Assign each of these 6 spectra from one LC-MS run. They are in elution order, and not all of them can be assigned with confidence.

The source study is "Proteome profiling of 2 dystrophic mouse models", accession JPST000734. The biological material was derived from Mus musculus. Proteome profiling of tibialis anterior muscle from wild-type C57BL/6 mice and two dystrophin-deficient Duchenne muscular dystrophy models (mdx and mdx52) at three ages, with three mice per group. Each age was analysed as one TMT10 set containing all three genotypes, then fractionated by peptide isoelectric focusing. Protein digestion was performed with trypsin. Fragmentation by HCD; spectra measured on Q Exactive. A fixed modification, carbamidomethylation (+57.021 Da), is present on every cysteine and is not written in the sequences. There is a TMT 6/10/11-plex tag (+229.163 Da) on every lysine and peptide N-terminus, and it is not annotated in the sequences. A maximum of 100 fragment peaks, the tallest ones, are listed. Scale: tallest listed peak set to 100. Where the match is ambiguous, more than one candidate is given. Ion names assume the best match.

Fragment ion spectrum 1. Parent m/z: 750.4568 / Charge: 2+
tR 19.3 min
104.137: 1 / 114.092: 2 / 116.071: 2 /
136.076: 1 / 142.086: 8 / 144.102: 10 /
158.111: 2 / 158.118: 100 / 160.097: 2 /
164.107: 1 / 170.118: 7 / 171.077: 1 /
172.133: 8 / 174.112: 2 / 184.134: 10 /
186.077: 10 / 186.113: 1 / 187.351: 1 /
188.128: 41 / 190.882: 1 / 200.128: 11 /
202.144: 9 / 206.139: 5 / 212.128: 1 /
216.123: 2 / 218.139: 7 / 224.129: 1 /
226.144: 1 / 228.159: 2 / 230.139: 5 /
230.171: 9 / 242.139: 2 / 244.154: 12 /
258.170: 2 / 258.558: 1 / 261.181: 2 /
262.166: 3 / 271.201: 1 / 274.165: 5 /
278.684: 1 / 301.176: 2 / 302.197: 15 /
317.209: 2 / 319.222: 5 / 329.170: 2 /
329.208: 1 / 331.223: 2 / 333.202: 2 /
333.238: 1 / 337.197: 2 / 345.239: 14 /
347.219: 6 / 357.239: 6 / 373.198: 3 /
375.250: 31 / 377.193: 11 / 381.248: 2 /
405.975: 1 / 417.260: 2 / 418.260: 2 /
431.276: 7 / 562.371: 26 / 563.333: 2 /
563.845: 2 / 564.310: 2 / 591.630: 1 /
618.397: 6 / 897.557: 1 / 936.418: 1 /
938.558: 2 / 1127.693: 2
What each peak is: none made
Possible peptides: unassigned
Neutral mass: 1498.899 Da

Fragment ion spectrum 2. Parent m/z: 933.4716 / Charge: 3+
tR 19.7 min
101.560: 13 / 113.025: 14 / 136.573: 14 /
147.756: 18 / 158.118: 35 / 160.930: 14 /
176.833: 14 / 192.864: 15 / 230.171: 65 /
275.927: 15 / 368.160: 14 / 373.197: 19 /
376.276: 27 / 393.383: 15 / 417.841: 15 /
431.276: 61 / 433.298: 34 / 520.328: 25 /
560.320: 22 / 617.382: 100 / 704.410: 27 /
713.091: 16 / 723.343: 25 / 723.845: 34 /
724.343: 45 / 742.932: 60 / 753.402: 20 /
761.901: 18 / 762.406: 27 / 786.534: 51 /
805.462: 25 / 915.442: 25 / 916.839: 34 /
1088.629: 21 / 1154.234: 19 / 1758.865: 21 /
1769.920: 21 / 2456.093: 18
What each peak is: none made
Possible peptides: unknown
Neutral mass: 2797.393 Da

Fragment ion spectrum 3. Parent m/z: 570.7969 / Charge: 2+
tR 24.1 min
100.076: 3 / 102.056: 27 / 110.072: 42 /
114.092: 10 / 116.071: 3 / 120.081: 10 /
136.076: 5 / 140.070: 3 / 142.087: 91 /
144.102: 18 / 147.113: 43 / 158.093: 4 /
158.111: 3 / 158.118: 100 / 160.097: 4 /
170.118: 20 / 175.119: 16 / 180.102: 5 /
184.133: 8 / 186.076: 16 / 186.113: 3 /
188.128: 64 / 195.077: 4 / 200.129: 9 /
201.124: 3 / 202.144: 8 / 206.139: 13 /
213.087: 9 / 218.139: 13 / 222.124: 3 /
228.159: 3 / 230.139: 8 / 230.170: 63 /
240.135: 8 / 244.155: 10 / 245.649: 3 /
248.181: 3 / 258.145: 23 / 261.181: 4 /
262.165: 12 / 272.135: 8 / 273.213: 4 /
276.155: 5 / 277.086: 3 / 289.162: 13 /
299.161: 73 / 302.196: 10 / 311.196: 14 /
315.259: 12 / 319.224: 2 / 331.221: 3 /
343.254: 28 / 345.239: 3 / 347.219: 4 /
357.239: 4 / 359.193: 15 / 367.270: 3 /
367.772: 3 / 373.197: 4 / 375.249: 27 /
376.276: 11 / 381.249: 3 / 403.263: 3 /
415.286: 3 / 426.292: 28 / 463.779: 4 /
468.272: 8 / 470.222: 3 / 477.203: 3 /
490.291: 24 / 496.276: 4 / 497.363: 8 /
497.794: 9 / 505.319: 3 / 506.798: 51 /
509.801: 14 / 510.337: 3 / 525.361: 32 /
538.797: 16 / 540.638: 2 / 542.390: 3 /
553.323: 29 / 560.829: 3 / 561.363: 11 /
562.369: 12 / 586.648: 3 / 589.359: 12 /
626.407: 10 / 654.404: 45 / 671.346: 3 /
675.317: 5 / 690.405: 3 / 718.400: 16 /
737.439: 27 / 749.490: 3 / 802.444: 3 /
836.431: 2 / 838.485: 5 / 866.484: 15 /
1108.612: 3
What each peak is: none made
Possible peptides: unassigned
Neutral mass: 1139.579 Da

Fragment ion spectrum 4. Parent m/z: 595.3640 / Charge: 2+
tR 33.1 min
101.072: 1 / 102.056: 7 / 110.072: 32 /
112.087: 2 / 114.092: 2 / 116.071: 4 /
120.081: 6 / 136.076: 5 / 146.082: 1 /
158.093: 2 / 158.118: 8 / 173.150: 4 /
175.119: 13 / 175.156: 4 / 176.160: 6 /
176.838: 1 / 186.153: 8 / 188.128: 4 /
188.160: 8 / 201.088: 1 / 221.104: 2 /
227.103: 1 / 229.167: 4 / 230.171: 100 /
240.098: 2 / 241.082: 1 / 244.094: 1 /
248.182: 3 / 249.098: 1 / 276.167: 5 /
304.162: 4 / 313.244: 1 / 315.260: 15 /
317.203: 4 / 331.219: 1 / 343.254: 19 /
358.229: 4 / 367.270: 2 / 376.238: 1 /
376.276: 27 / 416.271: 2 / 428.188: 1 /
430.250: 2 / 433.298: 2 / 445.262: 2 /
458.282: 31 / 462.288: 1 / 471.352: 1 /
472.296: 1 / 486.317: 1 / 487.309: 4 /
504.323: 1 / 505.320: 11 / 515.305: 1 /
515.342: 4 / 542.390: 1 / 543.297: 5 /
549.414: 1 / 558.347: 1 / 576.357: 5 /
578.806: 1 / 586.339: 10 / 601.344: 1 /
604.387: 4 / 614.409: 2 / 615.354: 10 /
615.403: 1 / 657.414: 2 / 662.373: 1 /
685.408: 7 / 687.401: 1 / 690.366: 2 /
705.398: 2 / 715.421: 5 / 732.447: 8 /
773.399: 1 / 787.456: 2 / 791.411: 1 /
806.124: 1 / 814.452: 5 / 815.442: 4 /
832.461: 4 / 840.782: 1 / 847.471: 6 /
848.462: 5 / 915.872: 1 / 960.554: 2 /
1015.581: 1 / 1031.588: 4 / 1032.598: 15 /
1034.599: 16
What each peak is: none made
Possible peptides: no confident match
Neutral mass: 1188.713 Da

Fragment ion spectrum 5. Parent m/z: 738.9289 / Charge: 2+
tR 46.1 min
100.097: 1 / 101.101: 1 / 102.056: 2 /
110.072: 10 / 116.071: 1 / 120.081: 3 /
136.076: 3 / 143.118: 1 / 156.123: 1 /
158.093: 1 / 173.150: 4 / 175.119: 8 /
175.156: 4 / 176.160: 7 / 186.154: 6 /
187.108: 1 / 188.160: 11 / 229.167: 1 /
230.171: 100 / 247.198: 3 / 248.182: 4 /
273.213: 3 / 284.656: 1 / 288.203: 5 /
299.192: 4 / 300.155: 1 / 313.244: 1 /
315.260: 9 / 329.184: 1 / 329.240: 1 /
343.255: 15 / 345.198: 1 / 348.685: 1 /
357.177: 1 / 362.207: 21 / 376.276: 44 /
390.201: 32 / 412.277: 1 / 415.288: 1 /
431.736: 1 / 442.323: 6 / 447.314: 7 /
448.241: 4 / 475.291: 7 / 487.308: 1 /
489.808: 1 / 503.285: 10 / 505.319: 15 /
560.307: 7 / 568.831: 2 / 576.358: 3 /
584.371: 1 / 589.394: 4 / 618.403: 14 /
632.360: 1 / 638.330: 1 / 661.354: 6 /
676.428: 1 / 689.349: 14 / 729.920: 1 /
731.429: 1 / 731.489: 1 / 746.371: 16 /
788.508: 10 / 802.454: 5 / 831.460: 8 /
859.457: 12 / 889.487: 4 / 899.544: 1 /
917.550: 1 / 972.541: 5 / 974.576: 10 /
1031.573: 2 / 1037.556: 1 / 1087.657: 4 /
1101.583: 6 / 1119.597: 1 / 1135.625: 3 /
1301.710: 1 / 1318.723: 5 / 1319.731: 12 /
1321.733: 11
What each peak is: {"imm. E": 102.056, "whole tag": 230.171, "int LGE": 300.155, "int LGEG": 357.177, "a1": 362.207, "y1": 376.276, "b1": 390.201, "a2": 475.291, "y2-H2O": 487.308, "b2": 503.285, "y2": 505.319, "b3": 560.307, "y3": 618.403, "a4": 661.354, "b4": 689.349, "precursor-H2O^2": 729.920, "y4": 731.489, "b5": 746.371, "y5": 788.508, "a6": 831.460, "b6": 859.457, "y6-H2O": 899.544, "y6": 917.550, "b7": 972.541, "y7": 974.576, "y8": 1087.657, "b8": 1101.583}
Possible peptides:
#1 CLGEGILEK - confident, 99%
Mods: only the fixed ones | From protein: Kinesin-like protein KIF13A (Kif13a, Q9EQW7) | Position in protein: 81-89 | Organism: Mus musculus | Neutral mass: 1475.843 Da | Residues whose order the peaks leave open: none
Likely also present: IVFSPEEAK, 2+, precursor 739.44. Ions: b2 442.323, y2 447.314, y3 576.358, b3 589.394, b4 676.428, y5 802.454, y6 889.487, y8 1135.625

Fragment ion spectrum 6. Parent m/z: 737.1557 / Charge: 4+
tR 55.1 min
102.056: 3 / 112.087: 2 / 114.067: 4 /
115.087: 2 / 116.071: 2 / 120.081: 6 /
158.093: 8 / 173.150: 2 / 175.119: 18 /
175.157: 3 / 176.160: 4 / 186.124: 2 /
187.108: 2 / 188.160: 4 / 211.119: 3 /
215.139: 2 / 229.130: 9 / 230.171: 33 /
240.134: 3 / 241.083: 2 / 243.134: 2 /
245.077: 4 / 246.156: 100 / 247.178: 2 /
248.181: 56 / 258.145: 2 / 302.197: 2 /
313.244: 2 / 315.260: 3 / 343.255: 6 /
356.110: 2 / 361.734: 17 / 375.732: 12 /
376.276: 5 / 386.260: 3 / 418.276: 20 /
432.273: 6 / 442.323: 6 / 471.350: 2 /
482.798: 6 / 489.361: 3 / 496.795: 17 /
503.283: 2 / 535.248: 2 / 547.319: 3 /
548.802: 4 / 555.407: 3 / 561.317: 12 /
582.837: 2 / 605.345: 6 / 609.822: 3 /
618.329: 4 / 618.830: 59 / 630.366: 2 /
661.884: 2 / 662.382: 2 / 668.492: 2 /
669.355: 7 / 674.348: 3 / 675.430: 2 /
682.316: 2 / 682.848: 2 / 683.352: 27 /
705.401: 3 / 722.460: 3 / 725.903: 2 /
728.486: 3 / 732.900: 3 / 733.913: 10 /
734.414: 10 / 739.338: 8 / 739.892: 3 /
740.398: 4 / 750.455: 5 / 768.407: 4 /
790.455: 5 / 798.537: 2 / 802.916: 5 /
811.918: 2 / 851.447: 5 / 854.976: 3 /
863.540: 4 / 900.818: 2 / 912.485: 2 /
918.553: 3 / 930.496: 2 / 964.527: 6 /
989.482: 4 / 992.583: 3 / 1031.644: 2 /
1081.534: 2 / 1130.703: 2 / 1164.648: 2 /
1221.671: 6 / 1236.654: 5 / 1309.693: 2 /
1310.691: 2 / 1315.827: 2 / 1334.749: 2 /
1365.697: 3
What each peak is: none made
Possible peptides: unidentified
Neutral mass: 2944.594 Da